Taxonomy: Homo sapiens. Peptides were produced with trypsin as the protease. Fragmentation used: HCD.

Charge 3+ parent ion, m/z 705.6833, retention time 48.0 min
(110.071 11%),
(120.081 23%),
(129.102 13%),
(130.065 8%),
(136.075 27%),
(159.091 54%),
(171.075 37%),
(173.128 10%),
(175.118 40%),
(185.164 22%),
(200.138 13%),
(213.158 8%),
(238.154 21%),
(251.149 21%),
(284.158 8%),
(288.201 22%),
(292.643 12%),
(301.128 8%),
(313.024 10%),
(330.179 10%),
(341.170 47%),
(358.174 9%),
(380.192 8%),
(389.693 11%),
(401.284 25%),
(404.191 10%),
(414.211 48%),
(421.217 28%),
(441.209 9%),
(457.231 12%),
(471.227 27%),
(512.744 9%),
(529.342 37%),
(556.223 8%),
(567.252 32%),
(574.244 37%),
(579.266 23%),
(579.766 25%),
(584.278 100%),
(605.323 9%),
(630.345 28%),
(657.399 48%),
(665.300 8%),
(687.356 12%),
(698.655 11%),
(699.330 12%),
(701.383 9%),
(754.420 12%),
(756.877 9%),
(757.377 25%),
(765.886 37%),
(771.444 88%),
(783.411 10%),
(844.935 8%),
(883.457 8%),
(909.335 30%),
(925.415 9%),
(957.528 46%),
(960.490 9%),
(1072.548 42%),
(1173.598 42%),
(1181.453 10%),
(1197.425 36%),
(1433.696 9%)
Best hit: [Acetyl]-EIHYPPYTDWNQQLLR
Assignment confidence: 0.90
Calculated mass: 2114.0221 Da
Error: +2.8 ppm
Share of listed intensity explained: 51%
Backbone bonds with an ion: 11 of 15
From protein: Aldehyde dehydrogenase family 3 member B2 (ALDH3B2, P48448)
Observed mass: 2114.028 Da
Order not fixed by the main ion series: E1-Y4, P6-Y7
Fragment ions:
ion	m/z
Imm-H	110.071
Imm-Y	136.075
Imm-W	159.091
y_1	175.118
internal IH	251.149
y_2	288.201
internal HY	301.128
internal YPP	358.174
y_3	401.284
b_3-H2O	404.191
internal IHY	414.211
y_4	529.342
b_4-H2O	567.252
internal PPYTD	574.244
y_5	657.399
y_6-NH3	754.420
y_12-H2O++	756.877
y_12-NH3++	757.377
y_12++	765.886
y_6	771.444
y_7	957.528
y_8	1072.548
y_9	1173.598
y_11	1433.696